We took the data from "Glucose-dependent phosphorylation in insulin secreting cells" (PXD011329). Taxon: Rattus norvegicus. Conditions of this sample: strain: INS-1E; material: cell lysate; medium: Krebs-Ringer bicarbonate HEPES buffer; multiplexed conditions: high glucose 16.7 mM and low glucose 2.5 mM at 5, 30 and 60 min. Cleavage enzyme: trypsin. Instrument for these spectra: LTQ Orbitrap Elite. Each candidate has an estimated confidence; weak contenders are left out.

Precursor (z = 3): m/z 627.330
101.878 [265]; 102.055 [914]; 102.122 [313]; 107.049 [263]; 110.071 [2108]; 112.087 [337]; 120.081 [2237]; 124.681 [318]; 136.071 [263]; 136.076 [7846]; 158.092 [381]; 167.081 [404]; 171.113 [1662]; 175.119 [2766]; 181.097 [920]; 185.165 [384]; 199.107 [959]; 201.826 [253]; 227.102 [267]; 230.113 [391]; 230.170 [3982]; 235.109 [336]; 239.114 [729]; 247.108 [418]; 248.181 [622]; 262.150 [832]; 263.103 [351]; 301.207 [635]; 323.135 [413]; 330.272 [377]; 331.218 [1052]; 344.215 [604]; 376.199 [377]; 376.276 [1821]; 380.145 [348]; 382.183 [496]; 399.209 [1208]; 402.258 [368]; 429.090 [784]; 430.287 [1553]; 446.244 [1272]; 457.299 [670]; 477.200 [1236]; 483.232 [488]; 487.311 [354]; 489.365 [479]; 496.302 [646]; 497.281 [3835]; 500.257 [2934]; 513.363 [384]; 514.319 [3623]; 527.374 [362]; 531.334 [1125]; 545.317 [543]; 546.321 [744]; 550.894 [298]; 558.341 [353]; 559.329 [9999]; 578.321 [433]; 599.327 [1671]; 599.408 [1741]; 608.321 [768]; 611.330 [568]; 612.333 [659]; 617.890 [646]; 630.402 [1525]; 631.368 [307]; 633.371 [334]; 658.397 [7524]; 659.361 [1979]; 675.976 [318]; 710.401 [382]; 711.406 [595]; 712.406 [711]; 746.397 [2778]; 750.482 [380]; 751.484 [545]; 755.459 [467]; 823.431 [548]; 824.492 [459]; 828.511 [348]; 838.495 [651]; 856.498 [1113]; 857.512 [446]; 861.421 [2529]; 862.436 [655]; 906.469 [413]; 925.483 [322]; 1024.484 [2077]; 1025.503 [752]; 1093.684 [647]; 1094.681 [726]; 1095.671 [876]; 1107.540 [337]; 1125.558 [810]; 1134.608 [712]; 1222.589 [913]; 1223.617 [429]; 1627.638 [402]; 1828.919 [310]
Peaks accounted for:
* 559.329 = b3
* 136.076 = imm. Y
* 658.397 = b4
* 230.170 = tag ion
* 500.257 = y4
* 746.397 = y6
* 175.119 = y1
* 861.421 = y7
* 120.081 = imm. F
* 110.071 = imm. H
* 1024.484 = y8
* 599.327 = y5
* 171.113 = PT-CO internal
* 430.287 = b2
* 630.402 = a4
* 477.200 = PTYD internal
* 399.209 = y3
* 531.334 = a3
* 856.498 = b6
* 331.218 = b1
* 199.107 = PT internal
* 181.097 = PT-H2O internal
* 102.055 = imm. E
* 1222.589 = y10
* 262.150 = y2
* 239.114 = TH internal
* 838.495 = b6-H2O
* 382.183 = y3-NH3
* 483.232 = y4-NH3
* 158.092 = y1-NH3
* 263.103 = DF internal
* 380.145 = TYD internal
* 112.087 = imm. R-NH3
* 235.109 = DF-CO internal
Call: (+229.16)-TVEVPTYDFVTHSR
Confidence: 0.99
Close rivals: none
Monoisotopic mass: 1878.9679 Da | Bond coverage: 12 of 13 | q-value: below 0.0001 | Protein: Uridine-cytidine kinase (Uck1, F7EXY3) | Location: 128-141 | Organism: Rattus norvegicus | Neutral mass: 1878.968 Da